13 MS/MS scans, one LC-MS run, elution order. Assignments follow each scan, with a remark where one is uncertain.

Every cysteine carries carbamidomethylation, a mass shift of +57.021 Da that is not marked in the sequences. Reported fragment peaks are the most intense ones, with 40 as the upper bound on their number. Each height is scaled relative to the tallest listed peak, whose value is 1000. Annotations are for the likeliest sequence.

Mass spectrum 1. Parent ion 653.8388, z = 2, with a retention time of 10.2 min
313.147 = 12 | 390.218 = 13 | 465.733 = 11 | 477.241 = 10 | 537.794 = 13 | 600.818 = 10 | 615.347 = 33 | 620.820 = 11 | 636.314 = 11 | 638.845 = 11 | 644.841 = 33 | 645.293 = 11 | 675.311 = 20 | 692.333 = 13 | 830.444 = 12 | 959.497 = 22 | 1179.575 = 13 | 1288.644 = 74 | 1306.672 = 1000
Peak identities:
| m/z | ion |
|---|---|
| 615.347 | y6 |
| 830.444 | y8 +SQ |
| 390.218 | b4 |
| 477.241 | b5 +S |
| 692.333 | b7 +SQ |
| 959.497 | b10 +PVA |
| 675.311 | b7-NH3 |
| 644.841 | p-H2O++ |
| 1306.672 | p |
Matches:
1. KGFGSSQPVASNK - fairly high, 85%
Modified residues: none
Theoretical neutral mass: 1305.6677 Da
Order taken from the database: K1-G4, S6-Q7, P8-A10, S11-K13

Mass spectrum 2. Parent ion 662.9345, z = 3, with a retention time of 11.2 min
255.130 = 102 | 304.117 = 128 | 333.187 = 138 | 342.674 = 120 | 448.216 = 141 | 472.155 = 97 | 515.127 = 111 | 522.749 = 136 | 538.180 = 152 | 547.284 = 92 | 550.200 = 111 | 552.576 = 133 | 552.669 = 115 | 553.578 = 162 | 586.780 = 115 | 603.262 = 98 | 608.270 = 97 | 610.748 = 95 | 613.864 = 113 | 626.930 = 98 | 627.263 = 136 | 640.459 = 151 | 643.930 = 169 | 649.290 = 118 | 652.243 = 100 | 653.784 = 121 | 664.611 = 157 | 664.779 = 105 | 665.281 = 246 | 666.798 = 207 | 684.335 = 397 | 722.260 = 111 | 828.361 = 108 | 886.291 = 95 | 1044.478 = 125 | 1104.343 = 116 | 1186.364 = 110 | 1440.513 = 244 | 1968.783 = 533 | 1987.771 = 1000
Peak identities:
| m/z | ion |
|---|---|
| 333.187 | y3 +GTR |
| 448.216 | y4 +N[Deamidated] |
| 547.284 | y5 +V |
| 684.335 | y6 +H |
| 342.674 | y6++ |
| 1044.478 | y9 +CTV |
| 522.749 | y9++ |
| 586.780 | y11++ +GA |
| 666.798 | y12++ +C |
| 643.930 | y17+++ |
| 472.155 | b9++ |
| 652.243 | b12++ +CTV |
| 1440.513 | b13 +H |
| 1186.364 | b11-H2O |
Matches:
1. GCDHGQCGACTVHVN[Deamidated]GTR - fairly high, 90%
Modified residues: deamidation on N15
Theoretical neutral mass: 1985.7891 Da
Taxon: Flavobacterium johnsoniae
Order taken from the database: C2-Q6, G8-A9, C10-V12, G16-R18

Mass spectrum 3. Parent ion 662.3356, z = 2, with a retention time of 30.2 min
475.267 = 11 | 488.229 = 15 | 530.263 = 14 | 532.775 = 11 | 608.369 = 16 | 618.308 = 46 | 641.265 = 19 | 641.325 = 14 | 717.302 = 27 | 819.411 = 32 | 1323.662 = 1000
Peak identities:
| m/z | ion |
|---|---|
| 475.267 | y7++ |
| 532.775 | y8++ +D |
| 488.229 | b5 |
| 717.302 | b7 +ND |
| 819.411 | y6-NH3 |
| 618.308 | y10-NH3++ |
| 1323.662 | p |
Matches:
1. ATSDLNDLYRR - fairly high, 90%
Modified residues: none
Theoretical neutral mass: 1322.6579 Da
Taxon: Flavobacterium johnsoniae
Order taken from the database: A1-S3, N6-D7, L8-R11

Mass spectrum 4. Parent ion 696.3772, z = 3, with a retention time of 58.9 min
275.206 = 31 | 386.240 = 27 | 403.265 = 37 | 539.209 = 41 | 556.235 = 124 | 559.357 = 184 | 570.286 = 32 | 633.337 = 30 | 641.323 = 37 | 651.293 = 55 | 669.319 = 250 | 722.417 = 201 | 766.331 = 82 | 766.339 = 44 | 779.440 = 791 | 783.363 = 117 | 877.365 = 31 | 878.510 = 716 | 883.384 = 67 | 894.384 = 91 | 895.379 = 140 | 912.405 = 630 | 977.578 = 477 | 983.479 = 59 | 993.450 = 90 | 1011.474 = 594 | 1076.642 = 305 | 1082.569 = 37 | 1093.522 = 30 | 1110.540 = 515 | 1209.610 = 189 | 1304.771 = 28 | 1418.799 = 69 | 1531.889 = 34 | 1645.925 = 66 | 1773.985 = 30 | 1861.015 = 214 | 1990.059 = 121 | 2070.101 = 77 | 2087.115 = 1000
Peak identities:
| m/z | ion |
|---|---|
| 275.206 | y2 +KK |
| 403.265 | y3 +Q |
| 559.357 | y5 +GV |
| 722.417 | y6 +Y |
| 779.440 | y7 +G |
| 878.510 | y8 +V |
| 977.578 | y9 +V |
| 1076.642 | y10 +V |
| 1418.799 | y13 +NEV |
| 1531.889 | y14 +L |
| 1645.925 | y15 +N |
| 1773.985 | y16 +Q |
| 1861.015 | y17 +S |
| 1990.059 | y18 +E |
| 556.235 | b5 |
| 669.319 | b6 +L |
| 783.363 | b7 +N |
| 912.405 | b8 +E |
| 1011.474 | b9 +V |
| 1110.540 | b10 +V |
| 1209.610 | b11 +V |
| 386.240 | y3-NH3 |
| 539.209 | b5-NH3 |
| 766.339 | b7-NH3 |
| 895.379 | b8-NH3 |
| 1093.522 | b10-NH3 |
| 641.323 | a6 |
| 983.479 | a9 |
| 2087.115 | p |
Matches:
1. PESQNLNEVVVVGYGVQKK - high, 99%
Modified residues: none
Theoretical neutral mass: 2086.1059 Da
Taxon: Flavobacterium johnsoniae
Order taken from the database: G15-V16

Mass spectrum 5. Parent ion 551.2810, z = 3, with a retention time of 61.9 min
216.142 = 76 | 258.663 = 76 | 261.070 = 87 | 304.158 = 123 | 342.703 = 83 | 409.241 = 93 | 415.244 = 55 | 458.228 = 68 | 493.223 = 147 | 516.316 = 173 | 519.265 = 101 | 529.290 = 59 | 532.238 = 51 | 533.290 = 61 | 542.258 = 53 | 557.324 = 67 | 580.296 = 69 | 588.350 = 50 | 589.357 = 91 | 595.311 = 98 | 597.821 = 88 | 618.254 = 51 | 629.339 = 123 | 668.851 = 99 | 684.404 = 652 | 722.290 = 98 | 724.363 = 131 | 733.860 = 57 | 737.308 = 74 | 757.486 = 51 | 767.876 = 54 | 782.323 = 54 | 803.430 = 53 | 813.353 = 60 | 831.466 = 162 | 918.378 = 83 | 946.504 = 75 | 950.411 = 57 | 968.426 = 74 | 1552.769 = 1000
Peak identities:
| m/z | ion |
|---|---|
| 304.158 | y2 +Q[Deamidated]R |
| 516.316 | y4 +VI |
| 258.663 | y4++ |
| 684.404 | y6 +PA |
| 342.703 | y6++ |
| 831.466 | y7 +F |
| 946.504 | y8 +D |
| 595.311 | y10++ +DK |
| 668.851 | y11++ +F |
| 1552.769 | y13 +SE |
| 968.426 | b8 |
| 529.290 | y9-NH3++ |
| 724.363 | y12-H2O++ |
| 767.876 | y13-H2O++ |
| 950.411 | b8-H2O |
Matches:
1. VSEFDKDFPAVIQ[Deamidated]R - high, 99%
Modified residues: deamidation on Q13
Theoretical neutral mass: 1650.8253 Da
Taxon: Flavobacterium johnsoniae
Order taken from the database: S2-E3, D5-K6, P9-A10, V11-I12, Q13-R14

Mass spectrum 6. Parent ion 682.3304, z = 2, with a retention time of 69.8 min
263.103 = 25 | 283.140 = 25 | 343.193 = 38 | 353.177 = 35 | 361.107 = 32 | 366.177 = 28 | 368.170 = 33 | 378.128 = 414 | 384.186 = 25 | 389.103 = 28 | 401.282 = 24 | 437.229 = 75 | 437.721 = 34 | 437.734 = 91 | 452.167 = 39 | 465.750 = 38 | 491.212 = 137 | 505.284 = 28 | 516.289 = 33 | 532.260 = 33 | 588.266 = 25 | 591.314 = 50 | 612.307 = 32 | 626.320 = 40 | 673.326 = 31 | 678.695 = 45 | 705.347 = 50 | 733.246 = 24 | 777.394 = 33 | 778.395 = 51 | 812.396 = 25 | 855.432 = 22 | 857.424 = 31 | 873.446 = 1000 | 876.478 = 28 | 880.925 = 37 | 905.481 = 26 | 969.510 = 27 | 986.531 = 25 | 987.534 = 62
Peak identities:
| m/z | ion |
|---|---|
| 343.193 | y3 +VN[Ammonia-loss]K |
| 591.314 | y5 +TF |
| 705.347 | y6 +N |
| 353.177 | y6++ |
| 873.446 | y8 +PA |
| 437.229 | y8++ |
| 986.531 | y9 +L |
| 378.128 | b3 +DDF |
| 491.212 | b4 +L |
| 588.266 | b5 +P |
| 855.432 | y8-H2O |
| 969.510 | y9-NH3 |
| 673.326 | p-H2O++ |
| 263.103 | internal DF |
| 283.140 | internal PAN |
| 384.186 | internal PANT |
Matches:
1. DDFLPANTFVN[Ammonia-loss]K - medium, 70%

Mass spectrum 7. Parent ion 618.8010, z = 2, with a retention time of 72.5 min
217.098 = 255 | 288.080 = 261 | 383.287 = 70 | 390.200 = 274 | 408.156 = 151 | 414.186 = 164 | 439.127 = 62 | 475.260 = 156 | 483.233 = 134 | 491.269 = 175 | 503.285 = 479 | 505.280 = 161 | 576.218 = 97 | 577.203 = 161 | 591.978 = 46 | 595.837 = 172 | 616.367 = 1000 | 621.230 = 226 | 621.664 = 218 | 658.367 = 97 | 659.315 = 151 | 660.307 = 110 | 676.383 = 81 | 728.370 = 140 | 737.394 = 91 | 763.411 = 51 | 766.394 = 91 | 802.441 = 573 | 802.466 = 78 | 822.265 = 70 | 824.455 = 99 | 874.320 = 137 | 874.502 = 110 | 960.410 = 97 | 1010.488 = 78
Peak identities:
| m/z | ion |
|---|---|
| 390.200 | y4 |
| 503.285 | y5 +I |
| 616.367 | y6 +I |
| 802.441 | y7 +W |
| 475.260 | y8++ +F |
| 288.080 | b3 +DGD |
| 621.230 | b5 +FW |
Matches:
1. DGDFWIIN[Deamidated]GAK - fairly high, 90%
Modified residues: deamidation on N8
Theoretical neutral mass: 1235.5823 Da
Taxon: Flavobacterium johnsoniae
Order taken from the database: D1-D3, N8-K11

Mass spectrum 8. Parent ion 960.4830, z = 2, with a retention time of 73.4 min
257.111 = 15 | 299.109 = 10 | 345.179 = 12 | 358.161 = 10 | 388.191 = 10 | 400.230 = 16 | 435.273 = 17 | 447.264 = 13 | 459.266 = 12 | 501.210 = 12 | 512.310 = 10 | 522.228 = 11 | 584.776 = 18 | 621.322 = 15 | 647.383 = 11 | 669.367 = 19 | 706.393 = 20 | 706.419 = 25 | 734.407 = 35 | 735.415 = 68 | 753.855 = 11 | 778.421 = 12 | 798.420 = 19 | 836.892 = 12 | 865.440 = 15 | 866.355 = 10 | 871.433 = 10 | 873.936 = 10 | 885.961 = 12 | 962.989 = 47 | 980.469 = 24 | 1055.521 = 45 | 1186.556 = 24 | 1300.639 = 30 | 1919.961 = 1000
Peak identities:
| m/z | ion |
|---|---|
| 435.273 | y3 +FLR |
| 669.367 | y5 +AY |
| 798.420 | y6 +E |
| 1055.521 | y9 +N[Deamidated]AA |
| 1186.556 | y10 +M |
| 345.179 | b3 +SKE |
| 621.322 | b5 +IY |
| 734.407 | b6 +L |
| 865.440 | b7 +M |
| 980.469 | b8 +N[Deamidated] |
| 584.776 | y10-H2O++ |
| 1919.961 | p |
Matches:
1. SKEIYLMN[Deamidated]AAEAYFLR - fairly high, 90%
Modified residues: deamidation on N8
Theoretical neutral mass: 1918.9499 Da
Taxon: Flavobacterium johnsoniae
Order taken from the database: S1-E3, I4-Y5, A12-Y13, F14-R16

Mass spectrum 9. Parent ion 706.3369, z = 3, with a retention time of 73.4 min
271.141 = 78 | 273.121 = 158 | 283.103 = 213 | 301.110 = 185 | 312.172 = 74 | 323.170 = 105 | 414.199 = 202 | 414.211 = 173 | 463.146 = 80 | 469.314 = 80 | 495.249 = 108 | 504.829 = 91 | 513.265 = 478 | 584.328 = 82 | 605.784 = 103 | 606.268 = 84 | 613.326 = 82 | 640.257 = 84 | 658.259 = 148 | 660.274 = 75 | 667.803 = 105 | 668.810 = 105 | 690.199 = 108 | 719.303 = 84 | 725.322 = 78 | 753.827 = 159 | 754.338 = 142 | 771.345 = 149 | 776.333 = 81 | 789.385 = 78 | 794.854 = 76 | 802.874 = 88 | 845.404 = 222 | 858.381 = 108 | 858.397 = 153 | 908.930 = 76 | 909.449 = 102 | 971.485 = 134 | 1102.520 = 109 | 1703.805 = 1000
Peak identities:
| m/z | ion |
|---|---|
| 312.172 | y2 +HR |
| 771.345 | y6 |
| 858.381 | y7 +S |
| 971.485 | y8 +L |
| 1102.520 | y9 +M |
| 667.803 | y11++ +TM |
| 802.874 | y14++ +VGN |
| 1703.805 | y15 +V |
| 908.930 | y16++ +I |
| 301.110 | b3 +N[Deamidated]GQ |
| 414.199 | b4 +I |
| 513.265 | b5 +V |
| 640.257 | y5-H2O |
| 754.338 | y6-NH3 |
| 283.103 | b3-H2O |
| 495.249 | b5-H2O |
| 273.121 | a3 |
| 271.141 | internal VGN |
Matches:
1. N[Deamidated]GQIVVGNTMMLSLACDHR - fairly high, 95%
2. NGQ[Deamidated]IVVGNTMMLSLACDHR - very low, 5%
The fragments leave the site open.
Modified residues: deamidation on N1
Theoretical neutral mass: 2115.9864 Da
Order taken from the database: N1-Q3, V6-N8, T9-M10, L14-D17, H18-R19

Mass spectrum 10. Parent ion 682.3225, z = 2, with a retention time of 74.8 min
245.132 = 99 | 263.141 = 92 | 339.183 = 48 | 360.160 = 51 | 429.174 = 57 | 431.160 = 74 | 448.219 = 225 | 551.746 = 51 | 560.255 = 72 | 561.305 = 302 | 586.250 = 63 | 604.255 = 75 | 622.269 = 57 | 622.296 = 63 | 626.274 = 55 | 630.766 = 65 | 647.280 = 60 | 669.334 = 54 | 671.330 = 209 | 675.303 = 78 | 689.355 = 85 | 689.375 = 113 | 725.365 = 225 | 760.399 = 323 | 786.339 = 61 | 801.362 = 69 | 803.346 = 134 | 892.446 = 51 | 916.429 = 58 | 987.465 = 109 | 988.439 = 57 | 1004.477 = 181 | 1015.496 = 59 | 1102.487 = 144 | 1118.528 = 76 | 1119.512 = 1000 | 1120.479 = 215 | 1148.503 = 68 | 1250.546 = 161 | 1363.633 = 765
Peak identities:
| m/z | ion |
|---|---|
| 448.219 | y3 +WDK |
| 561.305 | y4 +L |
| 689.355 | y5 +Q |
| 760.399 | y6 +A |
| 1004.477 | y8 +N[Ammonia-loss]F |
| 1119.512 | y9 +D |
| 560.255 | y9++ |
| 1250.546 | y10 +M |
| 245.132 | b2 +LM |
| 360.160 | b3 +D |
| 604.255 | b5 +N[Ammonia-loss]F |
| 803.346 | b7 +AQ |
| 916.429 | b8 +L |
| 1102.487 | b9 +W |
| 987.465 | y8-NH3 |
| 551.746 | y9-NH3++ |
| 1363.633 | p |
| 431.160 | internal DN[Ammonia-loss]FA |
Matches:
1. LMDN[Ammonia-loss]FAQLWDK - medium, 75%

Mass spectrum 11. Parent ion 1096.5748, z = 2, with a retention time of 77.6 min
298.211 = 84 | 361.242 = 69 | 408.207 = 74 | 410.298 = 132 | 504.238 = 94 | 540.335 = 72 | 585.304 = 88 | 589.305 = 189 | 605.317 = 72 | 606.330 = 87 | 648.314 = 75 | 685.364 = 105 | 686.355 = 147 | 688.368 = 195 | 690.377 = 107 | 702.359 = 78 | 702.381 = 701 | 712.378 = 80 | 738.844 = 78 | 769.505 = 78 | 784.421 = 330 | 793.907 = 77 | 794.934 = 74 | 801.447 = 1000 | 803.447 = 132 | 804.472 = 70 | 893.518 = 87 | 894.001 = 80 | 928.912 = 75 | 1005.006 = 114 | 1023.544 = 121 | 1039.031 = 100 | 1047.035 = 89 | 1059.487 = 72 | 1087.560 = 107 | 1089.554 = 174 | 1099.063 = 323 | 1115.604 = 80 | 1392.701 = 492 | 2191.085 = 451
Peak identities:
| m/z | ion |
|---|---|
| 361.242 | y3 +LTK |
| 803.447 | y7 |
| 1023.544 | y9 +GY |
| 1047.035 | y19++ |
| 702.381 | b6 |
| 801.447 | b7 +V |
| 585.304 | b5-H2O |
| 685.364 | b6-NH3 |
| 784.421 | b7-NH3 |
| 1087.560 | p-H2O++ |
Matches:
1. VLFNEVVPEAAGYIN[Deamidated]DVLTK - low, 50%

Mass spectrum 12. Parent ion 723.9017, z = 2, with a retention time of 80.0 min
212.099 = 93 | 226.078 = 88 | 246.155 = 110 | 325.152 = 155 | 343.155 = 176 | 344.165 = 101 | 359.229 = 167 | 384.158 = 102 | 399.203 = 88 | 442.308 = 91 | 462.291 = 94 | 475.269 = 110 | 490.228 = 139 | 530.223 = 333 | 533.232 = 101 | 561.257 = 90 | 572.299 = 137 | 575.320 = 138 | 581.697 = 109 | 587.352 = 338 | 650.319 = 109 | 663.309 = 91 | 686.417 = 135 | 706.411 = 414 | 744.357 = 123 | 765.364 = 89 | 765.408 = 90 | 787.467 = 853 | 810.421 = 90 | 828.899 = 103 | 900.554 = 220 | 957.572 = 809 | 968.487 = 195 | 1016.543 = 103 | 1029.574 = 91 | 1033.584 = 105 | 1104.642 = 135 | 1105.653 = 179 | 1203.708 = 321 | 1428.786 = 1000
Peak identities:
| m/z | ion |
|---|---|
| 246.155 | y2 +AR |
| 587.352 | y5 +LDL |
| 686.417 | y6 +V |
| 787.467 | y7 +T |
| 900.554 | y8 +L |
| 957.572 | y9 +G |
| 1104.642 | y10 +F |
| 1203.708 | y11 +V |
| 490.228 | b4 |
| 226.078 | b2-H2O |
| 325.152 | b3-H2O |
| 530.223 | b5-NH3 |
| 744.357 | b7-NH3 |
| 1105.653 | y10 isotope |
Matches:
1. QDVFGLTVLDLAR - high, 99%
Modified residues: none
Theoretical neutral mass: 1445.7878 Da
Taxon: Flavobacterium johnsoniae
Order taken from the database: Q1-D2, L9-L11, A12-R13

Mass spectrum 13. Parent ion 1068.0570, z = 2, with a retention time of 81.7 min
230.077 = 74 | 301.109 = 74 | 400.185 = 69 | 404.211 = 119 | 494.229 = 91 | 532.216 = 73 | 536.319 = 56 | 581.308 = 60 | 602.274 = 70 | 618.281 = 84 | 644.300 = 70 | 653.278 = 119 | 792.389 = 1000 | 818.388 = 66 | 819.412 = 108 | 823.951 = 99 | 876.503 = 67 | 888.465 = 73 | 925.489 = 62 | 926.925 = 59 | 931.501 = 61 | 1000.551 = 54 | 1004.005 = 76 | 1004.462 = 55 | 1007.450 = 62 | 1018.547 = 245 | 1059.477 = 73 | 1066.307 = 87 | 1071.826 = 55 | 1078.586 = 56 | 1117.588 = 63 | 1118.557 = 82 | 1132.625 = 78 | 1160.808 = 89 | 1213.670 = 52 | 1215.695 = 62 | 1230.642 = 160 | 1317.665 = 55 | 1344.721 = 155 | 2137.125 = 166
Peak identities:
| m/z | ion |
|---|---|
| 792.389 | y7 |
| 1018.547 | y9 +LI |
| 400.185 | b4 |
| 618.281 | b6 +AF |
| 1004.462 | b10 |
| 1230.642 | b12 +IL |
| 1000.551 | y9-H2O |
| 823.951 | y15-H2O++ |
| 230.077 | internal ND |
Matches:
1. GINDAFTVDAILIPDFGQTK - medium, 80%

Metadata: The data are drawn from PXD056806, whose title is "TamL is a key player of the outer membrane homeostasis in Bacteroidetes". Sample species: Flavobacterium johnsoniae. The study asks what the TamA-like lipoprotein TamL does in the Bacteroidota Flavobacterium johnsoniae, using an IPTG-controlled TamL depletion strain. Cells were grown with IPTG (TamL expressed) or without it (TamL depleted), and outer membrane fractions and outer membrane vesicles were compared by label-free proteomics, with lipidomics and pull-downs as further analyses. Outer membrane or OMV proteins digested by FASP with trypsin; nanoLC (C18 Aurora 25 cm, 60 min gradient) on timsTOF Pro with DDA-PASEF. Conditions of this sample: medium: CYE medium. Protease for the digest: trypsin. Mass spectrometer: timsTOF Pro.